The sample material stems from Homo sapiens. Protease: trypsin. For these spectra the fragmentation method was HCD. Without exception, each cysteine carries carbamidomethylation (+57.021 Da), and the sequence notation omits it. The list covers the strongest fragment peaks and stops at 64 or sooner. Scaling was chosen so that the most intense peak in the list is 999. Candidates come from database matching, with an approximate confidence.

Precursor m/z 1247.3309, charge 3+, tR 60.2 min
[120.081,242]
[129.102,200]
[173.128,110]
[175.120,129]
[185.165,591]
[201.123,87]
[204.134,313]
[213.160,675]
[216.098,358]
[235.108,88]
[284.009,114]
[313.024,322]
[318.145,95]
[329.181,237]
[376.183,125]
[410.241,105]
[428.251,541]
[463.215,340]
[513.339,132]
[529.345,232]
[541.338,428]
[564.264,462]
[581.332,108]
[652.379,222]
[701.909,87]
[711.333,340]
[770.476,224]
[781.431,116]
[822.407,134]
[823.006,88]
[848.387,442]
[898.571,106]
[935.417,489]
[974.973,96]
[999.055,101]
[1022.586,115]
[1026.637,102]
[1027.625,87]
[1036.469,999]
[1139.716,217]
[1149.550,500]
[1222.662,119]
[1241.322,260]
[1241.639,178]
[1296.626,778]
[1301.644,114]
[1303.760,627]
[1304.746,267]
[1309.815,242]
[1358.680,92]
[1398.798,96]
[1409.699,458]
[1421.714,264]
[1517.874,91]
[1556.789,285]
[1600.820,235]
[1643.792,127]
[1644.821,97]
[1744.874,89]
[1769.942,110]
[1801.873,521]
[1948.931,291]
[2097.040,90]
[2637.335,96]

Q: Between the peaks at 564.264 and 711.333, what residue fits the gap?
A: The observed gap, 147.069, agrees with the residue mass of phenylalanine (F), 147.068.

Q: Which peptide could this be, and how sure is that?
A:
1) IVSQIKTKGALGISFTFFGTSFLFITSHFTSGDGK (0.99)

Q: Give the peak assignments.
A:
* 120.081 = imm(F)
* 129.102 = y1-18
* 173.128 = IS-28 internal
* 185.165 = a2
* 201.123 = IS internal
* 204.134 = y2
* 213.160 = b2
* 216.098 = SQ internal
* 235.108 = SF internal
* 329.181 = SQI internal
* 376.183 = y4
* 410.241 = b4-18
* 428.251 = b4
* 463.215 = y5
* 513.339 = a5
* 541.338 = b5
* 564.264 = y6
* 711.333 = y7
* 770.476 = b7
* 822.407 = y15(2+)
* 848.387 = y8
* 898.571 = b8
* 935.417 = y9
* 974.973 = y18(2+)
* 1026.637 = b10
* 1036.469 = y10
* 1139.716 = b11
* 1149.550 = y11
* 1222.662 = b23(2+)
* 1241.322 = prec-18(3+)
* 1241.639 = prec-17(3+)
* 1296.626 = y12
* 1309.815 = b13
* 1409.699 = y13
* 1421.714 = y27(2+)
* 1556.789 = y14
* 1643.792 = y15
* 1744.874 = y16
* 1801.873 = y17
* 1948.931 = y18

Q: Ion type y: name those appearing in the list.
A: y2, y4, y5, y6, y7, y8, y9, y10, y11, y12, y13, y14, y15, y16, y17, y18 and y27.

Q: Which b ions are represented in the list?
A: b2, b4, b5, b7, b8, b10, b11, b13 and b23.

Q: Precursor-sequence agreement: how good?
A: Referenced to the computed m/z of 1247.3293, the error is +1.3 ppm.

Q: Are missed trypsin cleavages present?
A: The sequence shows 2: after K6 and K8.